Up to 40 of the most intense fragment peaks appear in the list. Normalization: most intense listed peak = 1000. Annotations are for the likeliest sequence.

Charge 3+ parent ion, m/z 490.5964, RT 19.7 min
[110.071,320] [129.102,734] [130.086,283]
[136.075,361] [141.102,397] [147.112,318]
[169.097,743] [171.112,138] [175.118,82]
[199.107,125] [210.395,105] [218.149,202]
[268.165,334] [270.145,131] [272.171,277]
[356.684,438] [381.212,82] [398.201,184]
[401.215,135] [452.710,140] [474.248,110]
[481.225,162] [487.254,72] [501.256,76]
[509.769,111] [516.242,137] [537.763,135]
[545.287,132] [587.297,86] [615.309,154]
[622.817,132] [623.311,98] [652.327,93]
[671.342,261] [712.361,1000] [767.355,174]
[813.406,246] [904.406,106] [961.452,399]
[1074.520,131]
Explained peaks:
| m/z | ion |
|---|---|
| 147.112 | y1 +K |
| 218.149 | y2 +A |
| 381.212 | y3 +Y |
| 652.327 | y6 +EAA |
| 767.355 | y7 +D |
| 904.406 | y8 +H |
| 452.710 | y8++ |
| 481.225 | y9++ +G |
| 1074.520 | y10 +L |
| 537.763 | y10++ |
| 587.297 | y11++ +V |
| 622.817 | y12++ +A |
| 671.342 | y13++ +P |
| 474.248 | b9++ |
| 509.769 | b10++ +A |
| 545.287 | b11++ +A |
| 129.102 | y1-H2O |
| 130.086 | y1-NH3 |
| 401.215 | b8-NH3++ |
| 501.256 | b10-NH3++ |
| 141.102 | int. PA-CO |
| 169.097 | int. PA |
| 171.112 | int. AV |
| 268.165 | int. PAV |
| 110.071 | imm H |
| 136.075 | imm Y |
Peptide candidates:
1. KPAVLGHDEAAYAK (confidence 99%)
Chemical formula: C66H104N18O20; Precursor mass error: -0.0 ppm; Matched intensity: 63%; Measured neutral mass: 1468.767 Da; Termini: one end was not made by the enzyme; Order not shown by the fragments: none

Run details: Cleavage enzyme: trypsin. Mass spectrometer used: Q Exactive HF.